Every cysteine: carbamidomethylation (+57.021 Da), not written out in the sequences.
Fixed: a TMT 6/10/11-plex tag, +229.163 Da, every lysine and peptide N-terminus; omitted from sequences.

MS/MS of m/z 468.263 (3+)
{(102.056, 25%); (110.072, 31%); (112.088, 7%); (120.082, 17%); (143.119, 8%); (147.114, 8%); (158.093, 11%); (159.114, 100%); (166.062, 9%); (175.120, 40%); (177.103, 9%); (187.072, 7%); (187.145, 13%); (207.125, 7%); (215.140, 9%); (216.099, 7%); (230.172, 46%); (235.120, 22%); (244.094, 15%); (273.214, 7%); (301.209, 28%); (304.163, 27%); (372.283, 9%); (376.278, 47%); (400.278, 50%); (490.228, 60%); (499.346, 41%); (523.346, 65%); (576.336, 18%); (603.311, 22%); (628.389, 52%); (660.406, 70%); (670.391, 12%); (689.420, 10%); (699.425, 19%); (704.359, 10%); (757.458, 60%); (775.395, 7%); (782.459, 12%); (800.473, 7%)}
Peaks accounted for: imm(E) at 102.056; imm(R-NH3) at 112.088; y1-NH3 at 158.093; y1 at 175.120; whole tag at 230.172; a1 at 273.214; b1 at 301.209; y2 at 304.163; a2 at 372.283; b2 at 400.278; y4 at 490.228; b3 at 499.346; y5 at 603.311; b4 at 628.389; b5 at 699.425; y6 at 704.359; y7 at 775.395; b6-H2O at 782.459; b6 at 800.473
Suggested sequence: AVVEATLGEER - secure, 99%
PTMs: only the fixed ones; Calculated mass: 1401.7666 Da; Intensity explained: 47%; Cleavages seen: 9 of 10; Taxon: Cupriavidus necator; Residues whose order the peaks leave open: G8-E9

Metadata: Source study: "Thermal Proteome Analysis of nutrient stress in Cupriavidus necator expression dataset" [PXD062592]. The biological source of the sample is Cupriavidus necator H16. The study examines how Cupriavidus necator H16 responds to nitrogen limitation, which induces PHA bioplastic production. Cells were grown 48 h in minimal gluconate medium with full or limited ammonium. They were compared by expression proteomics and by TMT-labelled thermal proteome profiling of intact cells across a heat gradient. Sample details: strain: H16; material: cells. The enzyme used for digestion was trypsin. The peptides were measured on Q Exactive. Fragments with a clear isotope pattern were recalculated as singly charged ions.